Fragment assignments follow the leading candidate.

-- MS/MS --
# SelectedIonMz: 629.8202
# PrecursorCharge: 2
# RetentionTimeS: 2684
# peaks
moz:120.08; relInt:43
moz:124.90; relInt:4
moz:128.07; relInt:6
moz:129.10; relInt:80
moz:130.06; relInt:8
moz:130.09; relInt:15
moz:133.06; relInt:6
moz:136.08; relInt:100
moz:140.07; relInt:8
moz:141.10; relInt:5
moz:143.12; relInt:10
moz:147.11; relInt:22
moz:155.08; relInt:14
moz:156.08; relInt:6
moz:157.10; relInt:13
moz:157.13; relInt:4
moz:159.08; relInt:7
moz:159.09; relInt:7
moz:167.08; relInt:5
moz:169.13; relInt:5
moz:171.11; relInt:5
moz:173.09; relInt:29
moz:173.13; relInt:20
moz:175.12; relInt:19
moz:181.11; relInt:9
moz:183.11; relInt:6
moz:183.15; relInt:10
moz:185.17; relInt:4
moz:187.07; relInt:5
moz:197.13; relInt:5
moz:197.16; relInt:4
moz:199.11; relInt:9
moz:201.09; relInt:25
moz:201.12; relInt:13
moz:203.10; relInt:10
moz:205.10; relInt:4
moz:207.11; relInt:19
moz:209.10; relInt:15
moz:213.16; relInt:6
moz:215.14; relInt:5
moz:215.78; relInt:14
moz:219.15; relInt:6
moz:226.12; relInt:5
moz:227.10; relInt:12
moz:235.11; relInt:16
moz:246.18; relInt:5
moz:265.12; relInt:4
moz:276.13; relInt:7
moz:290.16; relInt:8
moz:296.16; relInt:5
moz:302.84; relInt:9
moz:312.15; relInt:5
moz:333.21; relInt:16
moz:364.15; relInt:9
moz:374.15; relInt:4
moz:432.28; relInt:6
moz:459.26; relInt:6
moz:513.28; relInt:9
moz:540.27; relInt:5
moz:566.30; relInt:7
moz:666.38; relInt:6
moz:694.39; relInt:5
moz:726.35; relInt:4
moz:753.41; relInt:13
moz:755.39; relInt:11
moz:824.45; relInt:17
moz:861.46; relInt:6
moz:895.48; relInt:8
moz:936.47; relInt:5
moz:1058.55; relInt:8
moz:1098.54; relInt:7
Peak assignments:
  120.08 F immonium
  129.10 y1-H2O
  130.09 y1-NH3
  136.08 Y immonium
  147.11 y1
  173.09 a2
  201.09 b2
  246.18 y2
  333.21 y3
  364.15 b3
  432.28 y4
  666.38 y6
  753.41 y7
  824.45 y8
  895.48 y9
  1058.55 y10
Assignment: AEYAASSFVSVK - near certain
Error: +1.4 ppm
Matched intensity: 48%
Bonds covered: 9 of 11
Cleavage: one end was not made by the enzyme
Residues whose order the peaks leave open: A1-E2, S7-F8

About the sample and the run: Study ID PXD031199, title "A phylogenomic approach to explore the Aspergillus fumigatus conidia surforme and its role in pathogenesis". Experimental condition: material: conidial surface peptides (trypsin shaving); medium: potato dextrose agar. Proteins were cut into peptides with trypsin. Run on Q Exactive HF.